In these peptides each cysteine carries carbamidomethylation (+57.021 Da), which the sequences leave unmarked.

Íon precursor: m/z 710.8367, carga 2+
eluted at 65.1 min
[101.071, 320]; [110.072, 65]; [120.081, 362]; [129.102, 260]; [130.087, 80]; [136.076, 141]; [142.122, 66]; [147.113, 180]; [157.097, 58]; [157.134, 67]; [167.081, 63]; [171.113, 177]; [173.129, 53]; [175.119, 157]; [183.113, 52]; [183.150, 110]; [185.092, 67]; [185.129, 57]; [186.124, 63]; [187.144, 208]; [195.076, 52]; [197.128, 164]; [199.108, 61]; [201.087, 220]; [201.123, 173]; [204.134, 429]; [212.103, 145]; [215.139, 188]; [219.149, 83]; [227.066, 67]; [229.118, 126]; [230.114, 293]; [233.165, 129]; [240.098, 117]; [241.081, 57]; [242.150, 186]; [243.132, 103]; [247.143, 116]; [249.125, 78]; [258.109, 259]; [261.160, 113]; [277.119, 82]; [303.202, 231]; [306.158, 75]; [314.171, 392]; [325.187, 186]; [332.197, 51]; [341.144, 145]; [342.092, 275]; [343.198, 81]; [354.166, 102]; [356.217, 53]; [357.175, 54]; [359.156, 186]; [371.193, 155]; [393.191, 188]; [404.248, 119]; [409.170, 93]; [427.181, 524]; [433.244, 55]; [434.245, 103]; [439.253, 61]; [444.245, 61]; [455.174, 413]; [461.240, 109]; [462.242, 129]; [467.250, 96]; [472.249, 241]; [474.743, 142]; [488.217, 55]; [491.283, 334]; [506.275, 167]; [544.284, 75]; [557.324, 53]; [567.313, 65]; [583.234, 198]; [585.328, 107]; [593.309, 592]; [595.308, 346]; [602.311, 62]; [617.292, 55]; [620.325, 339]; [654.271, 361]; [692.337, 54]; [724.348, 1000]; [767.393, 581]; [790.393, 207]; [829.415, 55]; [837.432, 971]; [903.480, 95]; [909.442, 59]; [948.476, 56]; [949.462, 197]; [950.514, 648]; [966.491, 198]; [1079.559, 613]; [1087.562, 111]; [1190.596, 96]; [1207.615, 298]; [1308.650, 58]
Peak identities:
147.113	y1 +K
204.134	y2 +G
303.202	y3 +V
404.248	y4 +T
491.283	y5 +S
620.325	y6 +E
767.393	y7 +F
966.491	y9 +QA
1079.559	y10 +L
227.066	b2 +(pyro)-QD
342.092	b3 +D
455.174	b4 +L
583.234	b5 +Q
654.271	b6 +A
129.102	y1-H2O
130.087	y1-NH3
186.124	y2-H2O
602.311	y6-H2O
948.476	y9-H2O
949.462	y9-NH3
474.743	y9-H2O++
427.181	a4
357.175	int. DLQ
101.071	imm. Q
120.081	imm. F
Sequence: (pyro)-QDDLQAFESTVGK (prob. 0.99)
PTMs: cyclisation to pyroglutamate on the N-terminus
Chemical formula: C61H93N15O24
Bonds covered: 11 of 12
Source protein: Vitellogenin (PSYICH_LOCUS4678, A0A9P0GB72)
Likely also present: LTQELLMSLSMR [z=2] - y1 175.119, b2 215.139, y2 306.158, b3 343.198, y3 393.191, y4 506.275, b5 585.328, y5 593.309, y6 724.348, y7 837.432, y8 950.514, y10 1207.615

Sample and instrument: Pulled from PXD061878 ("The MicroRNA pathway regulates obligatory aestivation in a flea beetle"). The origin of the sample is Psylliodes chrysocephalus. Sample conditions: material: whole body, adult females (pool of 4). Cleavage enzyme: trypsin. The peptide ions were fragmented by HCD; the mass spectrometer was Q Exactive.